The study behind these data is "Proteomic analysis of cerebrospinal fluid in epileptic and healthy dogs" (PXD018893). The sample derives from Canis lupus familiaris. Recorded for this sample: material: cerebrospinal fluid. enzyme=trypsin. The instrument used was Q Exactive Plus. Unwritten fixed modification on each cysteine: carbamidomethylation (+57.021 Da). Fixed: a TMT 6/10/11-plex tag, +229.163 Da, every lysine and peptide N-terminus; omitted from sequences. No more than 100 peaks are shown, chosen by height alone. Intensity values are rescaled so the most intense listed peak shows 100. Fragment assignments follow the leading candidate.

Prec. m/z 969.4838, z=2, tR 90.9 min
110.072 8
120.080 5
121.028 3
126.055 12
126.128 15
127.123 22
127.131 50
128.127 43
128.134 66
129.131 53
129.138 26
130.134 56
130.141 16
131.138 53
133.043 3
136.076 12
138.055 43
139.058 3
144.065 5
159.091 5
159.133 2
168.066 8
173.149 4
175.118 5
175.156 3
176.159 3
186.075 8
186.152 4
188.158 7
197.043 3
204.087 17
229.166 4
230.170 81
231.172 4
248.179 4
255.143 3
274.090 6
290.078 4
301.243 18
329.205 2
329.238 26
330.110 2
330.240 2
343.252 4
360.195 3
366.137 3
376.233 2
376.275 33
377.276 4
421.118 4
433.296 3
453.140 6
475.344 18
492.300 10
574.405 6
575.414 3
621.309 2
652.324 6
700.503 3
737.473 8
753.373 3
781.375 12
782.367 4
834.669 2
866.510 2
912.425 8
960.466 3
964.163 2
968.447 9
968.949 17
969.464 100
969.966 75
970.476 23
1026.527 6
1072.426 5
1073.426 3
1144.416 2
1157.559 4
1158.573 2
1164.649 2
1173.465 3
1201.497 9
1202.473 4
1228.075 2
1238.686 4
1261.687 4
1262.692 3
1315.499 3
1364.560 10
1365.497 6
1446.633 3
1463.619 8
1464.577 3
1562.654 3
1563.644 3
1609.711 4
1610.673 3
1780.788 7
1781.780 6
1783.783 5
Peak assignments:
126.128,reporter ion
127.123,reporter ion
127.131,reporter ion
128.127,reporter ion
128.134,reporter ion
129.131,reporter ion
129.138,reporter ion
130.134,reporter ion
130.141,reporter ion
131.138,reporter ion
133.043,Imm-C(cam)
136.076,Imm-Y
230.170,cleaved tag
231.172,cleaved tag iso1
301.243,a1
329.238,b1
330.240,b1 iso1
376.275,y1
377.276,y1 iso1
421.118,internal CEM
453.140,internal YCE
475.344,y2
492.300,b2
574.405,y3
575.414,y3 iso1
652.324,b3
737.473,y4
781.375,b4
866.510,y5
912.425,b5
960.466,parent-18(2+)
1072.426,b6
1073.426,b6 iso1
1201.497,b7
1364.560,b8
1446.633,y9
1463.619,b9
1609.711,y10
Interpretation: VYCEMCEYVVK
Confidence: secure
Modified residues: only the fixed ones
Elemental formula: C80[13C]8H138N16[15N]2O24S3
Calculated mass: 1936.9503 Da
Explained intensity: 59%
Backbone bonds with an ion: 10 of 10
Measured neutral mass: 1936.953 Da
Peptide ends: one end was not made by the enzyme
Residues the ladder does not order: none